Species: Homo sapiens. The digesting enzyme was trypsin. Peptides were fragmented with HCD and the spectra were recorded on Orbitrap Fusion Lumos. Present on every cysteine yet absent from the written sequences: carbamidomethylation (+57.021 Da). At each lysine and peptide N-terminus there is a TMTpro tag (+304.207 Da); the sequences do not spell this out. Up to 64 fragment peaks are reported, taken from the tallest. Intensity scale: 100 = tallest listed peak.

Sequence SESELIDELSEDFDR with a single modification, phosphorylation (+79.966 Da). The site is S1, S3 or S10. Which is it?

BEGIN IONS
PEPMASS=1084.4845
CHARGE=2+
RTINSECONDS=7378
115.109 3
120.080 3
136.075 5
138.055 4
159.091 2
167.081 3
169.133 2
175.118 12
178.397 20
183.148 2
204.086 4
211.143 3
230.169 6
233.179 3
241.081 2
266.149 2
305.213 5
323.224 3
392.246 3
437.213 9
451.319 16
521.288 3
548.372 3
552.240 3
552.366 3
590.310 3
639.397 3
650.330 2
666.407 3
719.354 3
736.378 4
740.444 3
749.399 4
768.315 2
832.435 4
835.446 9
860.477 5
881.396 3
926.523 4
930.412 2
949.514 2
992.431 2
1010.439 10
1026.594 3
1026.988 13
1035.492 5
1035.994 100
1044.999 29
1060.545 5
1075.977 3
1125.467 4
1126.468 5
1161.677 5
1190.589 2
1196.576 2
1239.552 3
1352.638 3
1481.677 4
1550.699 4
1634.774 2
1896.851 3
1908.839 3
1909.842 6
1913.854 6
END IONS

With the modification at S3, the peptide reads SES[Phospho]ELIDELSEDFDR. Supporting ion data: b_1 at 392.246 and b_2 at 521.288. Fit: S3, not S1. Evidence: y_7 at 881.396, y_8 at 1010.439 and y_9 at 1125.467. Fits S3. Does not fit S10.

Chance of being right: 0.99
Peaks accounted for:
- 175.118: y_1
- 1010.439: y_8
- 437.213: y_3
- 1035.492: prec-H3PO4++
- 305.213: cleaved tag
- 1126.468: y_9 isotope
- 1060.545: b_7-H3PO4
- 1125.467: y_9
- 832.435: b_5-H3PO4
- 881.396: y_7
- 1075.977: prec-NH3++
- 521.288: b_2
- 719.354: b_4-H3PO4
- 590.310: b_3-H3PO4
- 552.240: y_4
- 120.080: imm(F)
- 392.246: b_1
- 768.315: y_6
- 930.412: b_5
- 992.431: y_8-H2O